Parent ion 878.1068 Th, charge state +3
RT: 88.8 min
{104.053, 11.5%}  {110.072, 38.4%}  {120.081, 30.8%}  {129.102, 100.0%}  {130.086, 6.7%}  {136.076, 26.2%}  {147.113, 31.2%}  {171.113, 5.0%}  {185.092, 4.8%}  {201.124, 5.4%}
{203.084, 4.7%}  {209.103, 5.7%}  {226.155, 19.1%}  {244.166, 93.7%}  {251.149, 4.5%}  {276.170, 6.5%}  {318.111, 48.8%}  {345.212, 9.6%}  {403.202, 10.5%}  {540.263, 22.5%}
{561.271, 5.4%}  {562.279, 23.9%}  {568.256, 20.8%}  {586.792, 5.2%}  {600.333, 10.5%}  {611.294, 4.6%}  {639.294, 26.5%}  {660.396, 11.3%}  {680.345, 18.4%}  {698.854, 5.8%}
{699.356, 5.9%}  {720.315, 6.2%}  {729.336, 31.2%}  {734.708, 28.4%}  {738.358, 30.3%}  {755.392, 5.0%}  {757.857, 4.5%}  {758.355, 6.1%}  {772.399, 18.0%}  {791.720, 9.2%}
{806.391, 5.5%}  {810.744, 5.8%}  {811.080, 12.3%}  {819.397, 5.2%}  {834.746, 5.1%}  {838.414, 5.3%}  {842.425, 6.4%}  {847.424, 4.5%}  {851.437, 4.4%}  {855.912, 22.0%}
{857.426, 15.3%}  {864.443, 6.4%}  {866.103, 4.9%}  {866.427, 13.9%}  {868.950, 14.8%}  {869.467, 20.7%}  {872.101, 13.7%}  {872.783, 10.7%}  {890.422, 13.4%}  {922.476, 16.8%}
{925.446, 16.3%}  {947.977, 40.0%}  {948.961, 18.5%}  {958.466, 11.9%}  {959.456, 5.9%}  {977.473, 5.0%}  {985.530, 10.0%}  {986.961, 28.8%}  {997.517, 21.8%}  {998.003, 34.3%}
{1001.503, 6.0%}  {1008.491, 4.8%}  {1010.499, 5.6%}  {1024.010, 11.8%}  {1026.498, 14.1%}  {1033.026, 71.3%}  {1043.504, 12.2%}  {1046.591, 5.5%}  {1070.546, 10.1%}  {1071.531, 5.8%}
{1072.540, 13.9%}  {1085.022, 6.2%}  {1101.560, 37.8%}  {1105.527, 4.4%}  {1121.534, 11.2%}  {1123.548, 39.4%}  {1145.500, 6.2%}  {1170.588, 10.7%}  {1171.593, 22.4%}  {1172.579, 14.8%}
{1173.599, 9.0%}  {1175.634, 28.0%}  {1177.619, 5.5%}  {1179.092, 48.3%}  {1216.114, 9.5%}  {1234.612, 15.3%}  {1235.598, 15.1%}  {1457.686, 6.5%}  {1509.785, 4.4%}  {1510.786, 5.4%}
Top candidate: MADLHAVPRGMYDGPVFDLTTTPK
Estimated probability: 99%
Modifications: none
Formula: C117H182N30O35S2
Explained intensity: 60%
Cleavages seen: 14 of 23
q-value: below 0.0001
Observed mass: 2631.299 Da
Stretches of unproven order: M1-A2, P8-D13, P15-V16, F17-D18
Fragment annotation: immonium M (104.053) | immonium H (110.072) | immonium F (120.081) | y1-H2O+ (129.102) | y1-NH3+ (130.086) | immonium Y (136.076) | y1+ (147.113) | internal-AV (171.113) | b2+ (203.084) | internal-HA (209.103) | y2-H2O+ (226.155) | y2+ (244.166) | internal-LH (251.149) | b3+ (318.111) | y3+ (345.212) | a5+ (540.263) | b5+ (568.256) | a6+ (611.294) | b6+ (639.294) | y6+ (660.396) | internal-PRGMYD (720.315) | b13++ (729.336) | b7+ (738.358) | b14++ (757.857) | b14++ isotope (758.355) | y21+++ (772.399) | y22+++ (810.744) | y22+++ isotope (811.080) | b16++ (855.912) | parent-H2O+++ (872.101) | y8+ (922.476) | y17++ (947.977) | b18++ (986.961) | y18++ (997.517) | y19-H2O++ (1024.010) | y19++ (1033.026) | b19++ (1043.504) | b20-H2O++ (1085.022) | y20++ (1101.560) | y11+ (1175.634) | b23-H2O++ (1234.612) | b13+ (1457.686)

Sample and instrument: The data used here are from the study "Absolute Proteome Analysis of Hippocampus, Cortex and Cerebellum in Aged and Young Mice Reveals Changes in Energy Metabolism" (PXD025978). Species of origin: Mus musculus. Recorded for this sample: strain: C57BL/10J; extract: SDS lysate, MED FASP LysC and trypsin digest. Digested with trypsin. Spectra were acquired by HCD fragmentation; the instrument was Q Exactive HF.